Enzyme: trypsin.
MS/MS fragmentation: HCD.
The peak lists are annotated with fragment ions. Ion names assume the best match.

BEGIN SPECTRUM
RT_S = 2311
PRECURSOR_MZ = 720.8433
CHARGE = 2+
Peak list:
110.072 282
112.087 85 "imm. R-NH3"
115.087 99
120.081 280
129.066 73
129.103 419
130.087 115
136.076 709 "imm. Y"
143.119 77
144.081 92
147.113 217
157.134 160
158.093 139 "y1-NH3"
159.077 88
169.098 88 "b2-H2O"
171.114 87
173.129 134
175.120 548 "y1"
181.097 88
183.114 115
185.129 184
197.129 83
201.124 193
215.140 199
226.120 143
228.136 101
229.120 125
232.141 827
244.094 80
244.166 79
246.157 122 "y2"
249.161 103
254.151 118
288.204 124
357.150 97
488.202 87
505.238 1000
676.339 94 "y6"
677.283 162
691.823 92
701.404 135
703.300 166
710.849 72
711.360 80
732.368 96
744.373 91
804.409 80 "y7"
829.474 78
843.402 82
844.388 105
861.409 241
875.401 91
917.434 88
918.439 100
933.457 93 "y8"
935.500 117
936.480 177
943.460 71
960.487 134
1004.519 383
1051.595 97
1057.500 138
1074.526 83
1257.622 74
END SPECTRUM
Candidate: VSASYEQALMDAR
Chance of being right: 90%
PTMs: none; Error: +0.4 ppm; Share of listed intensity explained: 18%; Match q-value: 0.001; Order not shown by the fragments: V1-Y5, A8-D11